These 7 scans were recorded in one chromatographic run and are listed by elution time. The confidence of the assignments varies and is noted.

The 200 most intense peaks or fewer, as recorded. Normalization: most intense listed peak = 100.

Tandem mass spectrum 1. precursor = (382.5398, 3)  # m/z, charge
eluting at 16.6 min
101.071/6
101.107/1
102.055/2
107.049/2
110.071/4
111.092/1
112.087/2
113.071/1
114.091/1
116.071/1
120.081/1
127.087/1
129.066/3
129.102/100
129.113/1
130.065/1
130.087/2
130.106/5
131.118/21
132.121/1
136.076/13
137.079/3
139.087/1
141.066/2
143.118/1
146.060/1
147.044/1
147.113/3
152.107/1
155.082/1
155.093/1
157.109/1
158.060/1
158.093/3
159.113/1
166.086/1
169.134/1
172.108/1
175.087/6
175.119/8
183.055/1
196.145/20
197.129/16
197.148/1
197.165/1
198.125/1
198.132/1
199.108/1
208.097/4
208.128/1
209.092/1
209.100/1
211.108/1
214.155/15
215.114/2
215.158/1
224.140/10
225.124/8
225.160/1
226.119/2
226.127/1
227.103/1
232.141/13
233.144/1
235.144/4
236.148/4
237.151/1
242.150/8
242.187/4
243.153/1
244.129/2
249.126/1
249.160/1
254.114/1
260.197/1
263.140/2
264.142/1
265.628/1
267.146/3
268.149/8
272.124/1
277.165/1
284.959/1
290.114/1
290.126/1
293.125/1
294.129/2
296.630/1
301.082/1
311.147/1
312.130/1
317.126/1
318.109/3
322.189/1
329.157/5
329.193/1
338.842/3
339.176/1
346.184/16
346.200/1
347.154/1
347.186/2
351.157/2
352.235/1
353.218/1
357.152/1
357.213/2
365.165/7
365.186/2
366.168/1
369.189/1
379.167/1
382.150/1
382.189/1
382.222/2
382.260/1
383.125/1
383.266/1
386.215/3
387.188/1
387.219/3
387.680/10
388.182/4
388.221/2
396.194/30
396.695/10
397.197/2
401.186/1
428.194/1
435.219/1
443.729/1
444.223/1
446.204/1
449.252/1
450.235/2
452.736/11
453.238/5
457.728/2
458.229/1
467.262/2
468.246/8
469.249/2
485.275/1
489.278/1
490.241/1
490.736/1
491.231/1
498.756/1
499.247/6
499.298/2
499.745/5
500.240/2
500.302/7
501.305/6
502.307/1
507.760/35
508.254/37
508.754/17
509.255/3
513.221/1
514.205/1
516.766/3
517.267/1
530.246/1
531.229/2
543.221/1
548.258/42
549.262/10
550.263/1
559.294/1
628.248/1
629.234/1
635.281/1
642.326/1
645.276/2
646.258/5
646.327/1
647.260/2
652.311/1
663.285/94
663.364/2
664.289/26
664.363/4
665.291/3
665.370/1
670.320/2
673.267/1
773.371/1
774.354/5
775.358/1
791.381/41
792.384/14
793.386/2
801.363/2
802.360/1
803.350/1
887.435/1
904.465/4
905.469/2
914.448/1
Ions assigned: 175.119 y1, 232.141 y2, 346.184 y3, 548.258 y4, 663.285 y5, 791.381 y6, 396.194 y6++, 904.465 y7, 452.736 y7++, 516.766 y8++, 242.150 b2, 157.109 y1-H2O, 158.093 y1-NH3, 215.114 y2-NH3, 329.157 y3-NH3, 530.246 y4-H2O, 531.229 y4-NH3, 645.276 y5-H2O, 646.258 y5-NH3, 773.371 y6-H2O, 774.354 y6-NH3, 387.188 y6-H2O++, 387.680 y6-NH3++, 887.435 y7-NH3, 443.729 y7-H2O++, 444.223 y7-NH3++, 507.760 y8-H2O++, 508.254 y8-NH3++, 224.140 b2-H2O, 225.124 b2-NH3, 214.155 a2, 242.187 LK internal, 244.129 KD internal, 290.114 DW[+15.9949]-CO internal, 317.126 W[+15.9949]N internal, 318.109 DW[+15.9949] internal, 357.213 LKD internal, 446.204 KDW[+15.9949] internal, 485.275 QLKD internal, 101.071 immonium Q, 101.107 immonium K, 112.087 immonium R-NH3, 129.113 immonium R, 215.158 a2 13C, 226.127 b2-NH3 13C, 233.144 y2 13C, 243.153 b2 13C, 347.186 y3 13C, 388.182 y6-NH3++ 13C, 396.695 y6++ 13C, 397.197 y6++ 13C2, 453.238 y7++ 13C, 508.754 y8-NH3++ 13C, 509.255 y8-NH3++ 13C2, 517.267 y8++ 13C, 549.262 y4 13C, 550.263 y4 13C2, 647.260 y5-NH3 13C, 664.289 y5 13C, 665.291 y5 13C2, 775.358 y6-NH3 13C, 792.384 y6 13C, 793.386 y6 13C2, 905.469 y7 13C
Sequences that fit:
  IQLKDW[+15.9949]NGR (prob. 0.90)
Mods: oxidation on W6 | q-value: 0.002 | Organism: Mus musculus | Residues whose order the peaks leave open: none

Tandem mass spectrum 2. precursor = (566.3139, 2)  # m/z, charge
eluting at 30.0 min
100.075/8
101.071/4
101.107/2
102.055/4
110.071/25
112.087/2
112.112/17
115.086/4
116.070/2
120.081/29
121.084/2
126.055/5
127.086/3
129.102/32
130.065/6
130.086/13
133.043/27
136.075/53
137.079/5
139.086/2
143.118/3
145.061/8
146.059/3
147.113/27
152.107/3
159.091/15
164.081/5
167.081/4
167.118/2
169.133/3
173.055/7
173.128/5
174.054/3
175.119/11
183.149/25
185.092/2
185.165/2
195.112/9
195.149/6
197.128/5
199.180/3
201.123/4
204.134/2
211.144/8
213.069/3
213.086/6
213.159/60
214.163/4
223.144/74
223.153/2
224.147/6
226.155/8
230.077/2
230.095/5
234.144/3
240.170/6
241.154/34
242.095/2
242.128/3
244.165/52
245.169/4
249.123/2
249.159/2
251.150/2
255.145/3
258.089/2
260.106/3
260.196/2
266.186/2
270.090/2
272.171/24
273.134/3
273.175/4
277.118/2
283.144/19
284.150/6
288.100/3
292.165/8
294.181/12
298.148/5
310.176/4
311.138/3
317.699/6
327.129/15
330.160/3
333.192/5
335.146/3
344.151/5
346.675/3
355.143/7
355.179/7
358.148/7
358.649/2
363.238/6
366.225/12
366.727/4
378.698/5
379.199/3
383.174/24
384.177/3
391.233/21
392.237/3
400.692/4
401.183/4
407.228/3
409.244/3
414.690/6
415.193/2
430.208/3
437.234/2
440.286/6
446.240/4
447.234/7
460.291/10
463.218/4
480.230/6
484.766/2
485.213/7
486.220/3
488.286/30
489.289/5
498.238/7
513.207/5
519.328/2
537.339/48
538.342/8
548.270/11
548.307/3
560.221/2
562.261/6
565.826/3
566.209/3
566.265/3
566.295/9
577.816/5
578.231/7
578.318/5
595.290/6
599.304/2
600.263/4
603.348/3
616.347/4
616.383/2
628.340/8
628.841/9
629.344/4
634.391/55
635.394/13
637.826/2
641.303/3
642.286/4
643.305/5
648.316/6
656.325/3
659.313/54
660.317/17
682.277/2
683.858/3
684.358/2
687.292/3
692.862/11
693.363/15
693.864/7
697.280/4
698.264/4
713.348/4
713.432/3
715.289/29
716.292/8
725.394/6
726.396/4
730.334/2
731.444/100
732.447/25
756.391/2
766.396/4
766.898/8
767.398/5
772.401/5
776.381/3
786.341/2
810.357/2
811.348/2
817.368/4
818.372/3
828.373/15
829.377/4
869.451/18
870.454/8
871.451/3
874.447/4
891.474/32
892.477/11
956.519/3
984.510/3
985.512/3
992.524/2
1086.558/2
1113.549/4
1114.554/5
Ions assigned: 147.113 y1, 244.165 y2, 440.286 y4, 537.339 y5, 634.391 y6, 317.699 y6++, 731.444 y7, 366.225 y7++, 891.474 y8, 446.240 y8++, 992.524 y9, 241.154 b2, 401.183 b3, 498.238 b4, 595.290 b5, 129.102 y1-H2O, 130.086 y1-NH3, 226.155 y2-H2O, 874.447 y8-NH3, 223.144 b2-H2O, 383.174 b3-H2O, 480.230 b4-H2O, 112.112 a1, 213.159 a2, 167.118 PP-CO internal, 169.133 PV-CO internal, 195.112 PP internal, 197.128 PV internal, 230.095 C[+57.0215]P-CO internal, 258.089 C[+57.0215]P internal, 292.165 PPP internal, 294.181 PPV internal, 355.143 C[+57.0215]PP internal, 391.233 PPPV internal, 488.286 PPPPV internal, 101.107 immonium K, 133.043 immonium C(cam), 214.163 a2 13C, 224.147 b2-H2O 13C, 245.169 y2 13C, 366.727 y7++ 13C, 384.177 b3-H2O 13C, 392.237 PPPV internal 13C, 489.289 PPPPV internal 13C, 538.342 y5 13C, 635.394 y6 13C, 732.447 y7 13C, 892.477 y8 13C
Sequences that fit:
  [+26.0157]-ITC[+57.0215]PPPPVPK (prob. 0.85)
Mods: an acetaldehyde adduct on the N-terminus and carbamidomethylation on C3 | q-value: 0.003 | Residues whose order the peaks leave open: P7-V8

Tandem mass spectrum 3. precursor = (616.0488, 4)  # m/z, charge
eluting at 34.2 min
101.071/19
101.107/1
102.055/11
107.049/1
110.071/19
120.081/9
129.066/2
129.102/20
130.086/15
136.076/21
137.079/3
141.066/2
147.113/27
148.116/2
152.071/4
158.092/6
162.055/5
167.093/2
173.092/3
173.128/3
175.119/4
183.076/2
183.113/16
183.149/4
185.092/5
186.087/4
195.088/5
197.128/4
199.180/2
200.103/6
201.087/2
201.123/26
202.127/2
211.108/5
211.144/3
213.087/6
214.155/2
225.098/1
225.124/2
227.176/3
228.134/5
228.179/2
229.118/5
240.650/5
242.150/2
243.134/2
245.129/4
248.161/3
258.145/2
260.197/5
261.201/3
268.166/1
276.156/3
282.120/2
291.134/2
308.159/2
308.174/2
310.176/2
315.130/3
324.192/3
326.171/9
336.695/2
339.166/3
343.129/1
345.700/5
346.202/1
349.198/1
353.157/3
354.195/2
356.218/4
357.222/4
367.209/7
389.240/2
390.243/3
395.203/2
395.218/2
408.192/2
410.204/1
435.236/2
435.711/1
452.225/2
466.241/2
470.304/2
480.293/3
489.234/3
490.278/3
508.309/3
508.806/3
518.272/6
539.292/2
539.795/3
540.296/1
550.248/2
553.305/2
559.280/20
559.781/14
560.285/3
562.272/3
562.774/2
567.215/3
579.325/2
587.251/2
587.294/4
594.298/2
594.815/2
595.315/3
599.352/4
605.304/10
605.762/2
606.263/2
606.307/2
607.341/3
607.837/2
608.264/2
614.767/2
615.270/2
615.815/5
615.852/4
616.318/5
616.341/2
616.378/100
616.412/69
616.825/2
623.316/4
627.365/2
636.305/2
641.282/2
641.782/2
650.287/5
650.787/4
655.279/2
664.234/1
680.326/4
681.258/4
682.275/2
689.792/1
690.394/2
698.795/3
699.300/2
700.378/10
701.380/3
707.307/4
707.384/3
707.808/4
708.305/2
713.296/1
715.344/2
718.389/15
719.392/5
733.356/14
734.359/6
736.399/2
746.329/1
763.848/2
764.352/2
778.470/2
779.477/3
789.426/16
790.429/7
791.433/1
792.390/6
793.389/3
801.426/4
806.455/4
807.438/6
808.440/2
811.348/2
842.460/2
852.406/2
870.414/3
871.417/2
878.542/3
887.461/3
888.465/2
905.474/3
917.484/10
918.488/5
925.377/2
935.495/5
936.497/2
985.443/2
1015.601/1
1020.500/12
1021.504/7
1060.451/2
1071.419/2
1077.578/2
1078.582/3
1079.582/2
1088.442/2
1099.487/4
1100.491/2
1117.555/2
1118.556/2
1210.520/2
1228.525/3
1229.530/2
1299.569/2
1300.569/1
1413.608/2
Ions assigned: -
Sequences that fit: no confident match

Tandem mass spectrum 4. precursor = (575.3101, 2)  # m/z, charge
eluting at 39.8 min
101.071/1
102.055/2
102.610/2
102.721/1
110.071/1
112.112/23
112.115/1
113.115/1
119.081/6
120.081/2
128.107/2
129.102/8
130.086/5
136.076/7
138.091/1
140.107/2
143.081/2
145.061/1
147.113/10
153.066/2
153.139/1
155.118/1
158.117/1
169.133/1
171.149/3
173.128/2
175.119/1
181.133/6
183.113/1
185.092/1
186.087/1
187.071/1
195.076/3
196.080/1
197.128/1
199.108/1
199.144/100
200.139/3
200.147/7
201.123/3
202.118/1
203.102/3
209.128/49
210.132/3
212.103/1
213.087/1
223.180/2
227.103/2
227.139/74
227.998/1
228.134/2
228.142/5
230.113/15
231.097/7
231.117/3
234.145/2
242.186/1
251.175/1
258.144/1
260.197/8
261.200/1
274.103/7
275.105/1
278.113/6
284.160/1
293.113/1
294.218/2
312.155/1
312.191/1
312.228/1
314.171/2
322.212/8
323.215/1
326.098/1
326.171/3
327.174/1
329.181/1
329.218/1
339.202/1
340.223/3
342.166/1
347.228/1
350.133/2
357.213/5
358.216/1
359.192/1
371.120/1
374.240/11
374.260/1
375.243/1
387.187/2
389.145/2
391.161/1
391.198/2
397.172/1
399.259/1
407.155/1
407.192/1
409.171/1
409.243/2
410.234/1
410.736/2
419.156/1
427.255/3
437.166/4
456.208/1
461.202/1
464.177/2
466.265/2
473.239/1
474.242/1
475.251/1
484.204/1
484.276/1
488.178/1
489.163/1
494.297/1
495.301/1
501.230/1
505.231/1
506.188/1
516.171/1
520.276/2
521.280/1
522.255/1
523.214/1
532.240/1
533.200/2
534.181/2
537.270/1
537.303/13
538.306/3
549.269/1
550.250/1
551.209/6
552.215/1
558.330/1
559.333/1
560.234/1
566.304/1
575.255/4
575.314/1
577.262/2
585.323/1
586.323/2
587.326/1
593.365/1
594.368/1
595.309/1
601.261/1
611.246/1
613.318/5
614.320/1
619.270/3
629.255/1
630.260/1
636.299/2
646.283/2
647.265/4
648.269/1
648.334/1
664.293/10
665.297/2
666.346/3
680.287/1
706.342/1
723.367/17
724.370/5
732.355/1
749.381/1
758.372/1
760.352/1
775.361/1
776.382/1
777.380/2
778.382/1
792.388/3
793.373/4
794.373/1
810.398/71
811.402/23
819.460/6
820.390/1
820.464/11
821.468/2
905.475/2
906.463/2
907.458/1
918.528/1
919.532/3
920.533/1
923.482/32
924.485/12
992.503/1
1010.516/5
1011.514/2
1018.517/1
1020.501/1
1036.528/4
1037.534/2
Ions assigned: 147.113 y1, 260.197 y2, 374.240 y3, 537.303 y4, 666.346 y5, 723.367 y6, 810.398 y7, 923.482 y8, 1010.516 y9, 140.107 b1, 227.139 b2, 340.223 b3, 427.255 b4, 484.276 b5, 613.318 b6, 776.382 b7, 129.102 y1-H2O, 130.086 y1-NH3, 242.186 y2-H2O, 357.213 y3-NH3, 520.276 y4-NH3, 648.334 y5-H2O, 706.342 y6-NH3, 792.388 y7-H2O, 793.373 y7-NH3, 905.475 y8-H2O, 906.463 y8-NH3, 992.503 y9-H2O, 209.128 b2-H2O, 322.212 b3-H2O, 409.243 b4-H2O, 466.265 b5-H2O, 595.309 b6-H2O, 758.372 b7-H2O, 112.112 a1, 199.144 a2, 312.228 a3, 399.259 a4, 585.323 a6, 566.304 p-H2O++, 575.314 p++, 145.061 SG internal, 173.128 SI-CO internal, 183.113 SI-H2O internal, 187.071 GE internal, 200.139 NL-CO internal, 201.123 SI internal, 228.134 NL internal, 258.144 ISG internal, 274.103 SGE internal, 275.105 EY-H2O internal, 278.113 YN internal, 293.113 EY internal, 350.133 GEY internal, 387.187 ISGE internal, 389.145 EYN-H2O internal, 391.198 YNL internal, 407.155 EYN internal, 437.166 SGEY internal, 464.177 GEYN internal, 102.055 immonium E, 136.076 immonium Y, 113.115 a1 13C, 200.147 a2 13C, 210.132 b2-H2O 13C, 228.142 b2 13C, 261.200 y2 13C, 323.215 b3-H2O 13C, 358.216 y3-NH3 13C, 375.243 y3 13C, 521.280 y4-NH3 13C, 538.306 y4 13C, 614.320 b6 13C, 724.370 y6 13C, 794.373 y7-NH3 13C, 811.402 y7 13C, 907.458 y8-NH3 13C, 924.485 y8 13C, 1011.514 y9 13C
Sequences that fit:
  [+26.0157]-LSISGEYNLK (prob. 0.85)
Mods: an acetaldehyde adduct on the N-terminus | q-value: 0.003 | Residues whose order the peaks leave open: none

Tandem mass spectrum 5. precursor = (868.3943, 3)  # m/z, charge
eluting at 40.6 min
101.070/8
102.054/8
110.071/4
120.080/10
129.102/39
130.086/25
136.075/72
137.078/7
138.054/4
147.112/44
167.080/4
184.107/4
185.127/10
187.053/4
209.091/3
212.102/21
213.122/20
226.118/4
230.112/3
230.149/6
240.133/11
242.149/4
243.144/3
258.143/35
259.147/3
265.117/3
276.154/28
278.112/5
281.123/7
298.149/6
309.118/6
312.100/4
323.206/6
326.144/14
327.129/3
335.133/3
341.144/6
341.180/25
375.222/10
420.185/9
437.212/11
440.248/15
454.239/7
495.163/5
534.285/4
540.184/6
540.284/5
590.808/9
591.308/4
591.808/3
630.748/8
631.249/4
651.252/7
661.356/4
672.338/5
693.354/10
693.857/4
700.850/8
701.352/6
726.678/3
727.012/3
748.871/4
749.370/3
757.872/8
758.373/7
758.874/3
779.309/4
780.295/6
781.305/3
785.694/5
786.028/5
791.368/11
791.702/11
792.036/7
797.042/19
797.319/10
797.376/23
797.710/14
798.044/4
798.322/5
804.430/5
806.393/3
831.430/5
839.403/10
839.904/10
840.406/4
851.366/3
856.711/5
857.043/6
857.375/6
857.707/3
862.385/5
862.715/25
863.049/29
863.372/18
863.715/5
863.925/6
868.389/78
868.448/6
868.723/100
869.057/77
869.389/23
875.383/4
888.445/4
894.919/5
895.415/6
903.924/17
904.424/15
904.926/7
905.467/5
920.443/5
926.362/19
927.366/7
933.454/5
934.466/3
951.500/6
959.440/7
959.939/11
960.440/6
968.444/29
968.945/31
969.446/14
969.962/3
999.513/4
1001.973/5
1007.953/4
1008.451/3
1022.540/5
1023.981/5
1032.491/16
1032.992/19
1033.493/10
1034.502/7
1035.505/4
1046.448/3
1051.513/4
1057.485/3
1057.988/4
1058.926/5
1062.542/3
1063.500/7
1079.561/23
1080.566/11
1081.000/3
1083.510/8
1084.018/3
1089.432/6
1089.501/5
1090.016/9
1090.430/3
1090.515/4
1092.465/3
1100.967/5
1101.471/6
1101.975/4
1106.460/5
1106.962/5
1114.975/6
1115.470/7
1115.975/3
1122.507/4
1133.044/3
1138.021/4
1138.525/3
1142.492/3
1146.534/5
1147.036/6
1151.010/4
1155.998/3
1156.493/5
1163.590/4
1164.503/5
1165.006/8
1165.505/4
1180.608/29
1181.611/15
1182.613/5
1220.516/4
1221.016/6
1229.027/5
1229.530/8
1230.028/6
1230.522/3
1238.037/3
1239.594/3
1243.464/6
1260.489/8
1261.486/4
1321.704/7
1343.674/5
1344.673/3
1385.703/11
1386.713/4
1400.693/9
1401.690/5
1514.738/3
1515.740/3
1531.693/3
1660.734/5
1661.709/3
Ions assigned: 147.112 y1, 276.154 y2, 375.222 y3, 804.430 y6, 951.500 y7, 1022.540 y8, 1079.561 y9, 540.284 y9++, 1180.608 y10, 590.808 y10++, 1343.674 y11, 672.338 y11++, 1400.693 y12, 700.850 y12++, 1514.738 y13, 757.872 y13++, 839.403 y14++, 903.924 y15++, 968.444 y16++, 1032.491 y17++, 1146.534 y19++, 797.042 y20+++, 312.100 b3, 540.184 b5, 797.319 b7, 926.362 b8, 1089.432 b9, 1260.489 b11, 630.748 b11++, 1114.975 b19++, 1164.503 b20++, 1229.027 b21++, 129.102 y1-H2O, 130.086 y1-NH3, 258.143 y2-H2O, 1062.542 y9-NH3, 1163.590 y10-NH3, 748.871 y13-H2O++, 894.919 y15-H2O++, 959.440 y16-H2O++, 959.939 y16-NH3++, 1023.981 y17-NH3++, 1081.000 y18-NH3++, 1138.021 y19-NH3++, 651.252 b6-NH3, 779.309 b7-H2O, 780.295 b7-NH3, 1243.464 b11-NH3, 1106.460 b19-NH3++, 1155.998 b20-NH3++, 1220.516 b21-NH3++, 187.053 a2, 862.385 p-H2O+++, 862.715 p-NH3+++, 868.389 p+++, 184.107 PN-CO internal, 212.102 PN internal, 230.112 TGA internal, 243.144 NK internal, 265.117 YT internal, 278.112 YN internal, 326.144 PNN internal, 335.133 YNG internal, 454.239 PNNK internal, 102.054 immonium E, 120.080 immonium F, 136.075 immonium Y, 137.078 immonium Y 13C, 259.147 y2-H2O 13C, 591.308 y10++ 13C, 591.808 y10++ 13C2, 631.249 b11++ 13C, 701.352 y12++ 13C, 749.370 y13-H2O++ 13C, 758.373 y13++ 13C, 758.874 y13++ 13C2, 781.305 b7-NH3 13C, 797.376 y20+++ 13C, 797.710 y20+++ 13C2, 798.044 y20+++ 13C3, 839.904 y14++ 13C, 840.406 y14++ 13C2, 863.049 p-NH3+++ 13C, 868.723 p+++ 13C, 869.057 p+++ 13C2, 869.389 p+++ 13C3, 895.415 y15-H2O++ 13C, 904.424 y15++ 13C, 904.926 y15++ 13C2, 927.366 b8 13C, 960.440 y16-NH3++ 13C, 968.945 y16++ 13C, 969.446 y16++ 13C2, 1032.992 y17++ 13C, 1033.493 y17++ 13C2, 1080.566 y9 13C, 1090.430 b9 13C, 1106.962 b19-NH3++ 13C, 1115.470 b19++ 13C, 1115.975 b19++ 13C2, 1138.525 y19-NH3++ 13C, 1147.036 y19++ 13C, 1156.493 b20-NH3++ 13C, 1165.006 b20++ 13C, 1165.505 b20++ 13C2, 1181.611 y10 13C, 1182.613 y10 13C2, 1221.016 b21-NH3++ 13C, 1229.530 b21++ 13C, 1230.028 b21++ 13C2, 1230.522 b21++ 13C3, 1261.486 b11 13C, 1344.673 y11 13C, 1401.690 y12 13C, 1515.740 y13 13C
Sequences that fit:
  C[+39.9949]APNNKEEYNGYTGAFRC[+57.0215]LVEK (prob. 0.70)

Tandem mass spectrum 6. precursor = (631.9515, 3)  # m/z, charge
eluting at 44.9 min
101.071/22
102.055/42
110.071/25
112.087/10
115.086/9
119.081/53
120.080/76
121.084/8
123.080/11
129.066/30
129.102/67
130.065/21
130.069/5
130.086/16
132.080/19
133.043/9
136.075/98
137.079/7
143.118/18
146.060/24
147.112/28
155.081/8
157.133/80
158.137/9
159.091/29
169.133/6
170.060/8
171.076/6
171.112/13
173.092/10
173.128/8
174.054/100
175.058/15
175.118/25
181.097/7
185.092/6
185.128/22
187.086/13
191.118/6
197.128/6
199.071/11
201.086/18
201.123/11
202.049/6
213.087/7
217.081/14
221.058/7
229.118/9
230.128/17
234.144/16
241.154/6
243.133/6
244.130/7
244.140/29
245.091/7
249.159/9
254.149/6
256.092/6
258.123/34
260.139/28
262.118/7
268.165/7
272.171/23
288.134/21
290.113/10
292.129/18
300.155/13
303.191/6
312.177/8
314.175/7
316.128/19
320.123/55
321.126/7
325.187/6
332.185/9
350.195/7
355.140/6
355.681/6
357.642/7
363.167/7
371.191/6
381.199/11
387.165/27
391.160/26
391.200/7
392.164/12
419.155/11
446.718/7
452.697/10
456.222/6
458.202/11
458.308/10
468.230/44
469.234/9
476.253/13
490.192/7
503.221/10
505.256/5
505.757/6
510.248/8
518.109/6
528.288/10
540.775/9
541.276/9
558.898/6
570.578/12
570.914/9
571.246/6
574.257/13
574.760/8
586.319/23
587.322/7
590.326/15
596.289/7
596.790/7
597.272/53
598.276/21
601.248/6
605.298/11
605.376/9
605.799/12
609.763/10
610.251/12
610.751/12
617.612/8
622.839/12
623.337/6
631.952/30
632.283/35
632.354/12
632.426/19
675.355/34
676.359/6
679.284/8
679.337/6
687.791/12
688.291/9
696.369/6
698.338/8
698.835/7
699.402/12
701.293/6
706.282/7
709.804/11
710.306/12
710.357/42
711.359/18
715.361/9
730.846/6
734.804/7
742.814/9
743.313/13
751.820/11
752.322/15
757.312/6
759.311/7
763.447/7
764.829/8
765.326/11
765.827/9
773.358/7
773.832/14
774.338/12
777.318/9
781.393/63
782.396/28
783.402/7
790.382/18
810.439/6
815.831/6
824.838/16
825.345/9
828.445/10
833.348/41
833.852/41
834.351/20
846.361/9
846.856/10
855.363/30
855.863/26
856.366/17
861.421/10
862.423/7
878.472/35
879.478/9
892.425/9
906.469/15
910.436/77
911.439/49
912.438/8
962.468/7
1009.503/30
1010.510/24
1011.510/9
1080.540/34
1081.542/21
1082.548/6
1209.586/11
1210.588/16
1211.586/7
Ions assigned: -
Sequences that fit: unknown

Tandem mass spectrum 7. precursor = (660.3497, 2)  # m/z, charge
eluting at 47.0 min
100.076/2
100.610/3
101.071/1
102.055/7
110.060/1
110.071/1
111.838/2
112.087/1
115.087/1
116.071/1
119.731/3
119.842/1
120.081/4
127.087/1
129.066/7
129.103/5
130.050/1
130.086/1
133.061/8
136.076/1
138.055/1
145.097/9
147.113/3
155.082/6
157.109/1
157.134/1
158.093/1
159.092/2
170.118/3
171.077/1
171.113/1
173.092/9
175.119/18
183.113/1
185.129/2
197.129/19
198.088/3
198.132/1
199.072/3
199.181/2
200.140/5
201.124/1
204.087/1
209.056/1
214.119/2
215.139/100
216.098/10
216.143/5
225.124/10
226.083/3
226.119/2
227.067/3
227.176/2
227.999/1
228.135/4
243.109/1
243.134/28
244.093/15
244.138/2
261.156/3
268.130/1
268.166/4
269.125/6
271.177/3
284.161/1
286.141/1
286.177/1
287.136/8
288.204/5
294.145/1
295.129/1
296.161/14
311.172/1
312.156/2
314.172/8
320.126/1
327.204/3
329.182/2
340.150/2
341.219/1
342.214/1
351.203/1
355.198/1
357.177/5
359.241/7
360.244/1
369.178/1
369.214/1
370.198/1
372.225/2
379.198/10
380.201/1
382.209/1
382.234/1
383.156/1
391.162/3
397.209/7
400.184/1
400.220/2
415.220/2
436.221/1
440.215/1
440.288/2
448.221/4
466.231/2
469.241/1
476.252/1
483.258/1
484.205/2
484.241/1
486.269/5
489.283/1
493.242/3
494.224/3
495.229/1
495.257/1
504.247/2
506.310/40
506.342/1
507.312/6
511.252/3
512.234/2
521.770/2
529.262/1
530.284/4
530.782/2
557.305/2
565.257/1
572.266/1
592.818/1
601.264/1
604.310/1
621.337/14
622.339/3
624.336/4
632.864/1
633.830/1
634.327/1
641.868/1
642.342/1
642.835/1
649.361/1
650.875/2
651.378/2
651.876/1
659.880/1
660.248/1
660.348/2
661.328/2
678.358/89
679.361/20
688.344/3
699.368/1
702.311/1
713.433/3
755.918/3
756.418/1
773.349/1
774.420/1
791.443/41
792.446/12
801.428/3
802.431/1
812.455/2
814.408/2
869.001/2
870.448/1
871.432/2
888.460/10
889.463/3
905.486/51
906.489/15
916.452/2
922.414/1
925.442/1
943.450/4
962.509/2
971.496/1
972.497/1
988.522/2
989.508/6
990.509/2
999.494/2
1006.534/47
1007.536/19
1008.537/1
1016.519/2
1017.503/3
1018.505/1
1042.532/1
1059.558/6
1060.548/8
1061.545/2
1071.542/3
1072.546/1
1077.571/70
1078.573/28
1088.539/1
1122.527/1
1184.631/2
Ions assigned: 175.119 y1, 288.204 y2, 359.241 y3, 506.310 y4, 621.337 y5, 678.358 y6, 791.443 y7, 905.486 y8, 1006.534 y9, 1077.571 y10, 243.134 b2, 314.172 b3, 415.220 b4, 529.262 b5, 642.342 b6, 699.368 b7, 157.109 y1-H2O, 158.093 y1-NH3, 271.177 y2-NH3, 342.214 y3-NH3, 489.283 y4-NH3, 604.310 y5-NH3, 774.420 y7-NH3, 888.460 y8-NH3, 988.522 y9-H2O, 989.508 y9-NH3, 495.257 y9-NH3++, 1059.558 y10-H2O, 1060.548 y10-NH3, 530.284 y10-H2O++, 225.124 b2-H2O, 296.161 b3-H2O, 397.209 b4-H2O, 511.252 b5-H2O, 512.234 b5-NH3, 624.336 b6-H2O, 943.450 b9-H2O, 102.055 a1, 215.139 a2, 286.177 a3, 660.348 p++, 145.097 AT-CO internal, 155.082 AT-H2O internal, 157.134 IA-CO internal, 171.113 LG internal, 173.092 AT internal, 185.129 IA internal, 198.088 TN-H2O internal, 200.140 NL-CO internal, 216.098 TN internal, 228.135 NL internal, 269.125 ATN-H2O internal, 286.141 LGD internal, 287.136 ATN internal, 311.172 TNL-H2O internal, 320.126 GDF internal, 329.182 TNL internal, 391.162 GDFA internal, 400.184 NLGD internal, 400.220 IATN internal, 112.087 immonium R-NH3, 120.081 immonium F, 216.143 a2 13C, 244.138 b2 13C, 360.244 y3 13C, 507.312 y4 13C, 530.782 y10-H2O++ 13C, 622.339 y5 13C, 679.361 y6 13C, 792.446 y7 13C, 889.463 y8-NH3 13C, 906.489 y8 13C, 990.509 y9-NH3 13C, 1007.536 y9 13C, 1008.537 y9 13C2, 1061.545 y10-NH3 13C, 1078.573 y10 13C
Sequences that fit:
  EIATNLGDFALR (prob. 0.50)
  EIATNLGDFAIR (prob. 0.50)
Mass alone cannot separate the I and L versions.

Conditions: Source organism: Mus musculus. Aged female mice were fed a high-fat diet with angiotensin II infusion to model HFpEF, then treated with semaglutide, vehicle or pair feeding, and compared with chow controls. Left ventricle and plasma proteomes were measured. Recorded for this sample: material: blood plasma. The peptides come from proteins digested with trypsin. Spectra were acquired by HCD fragmentation.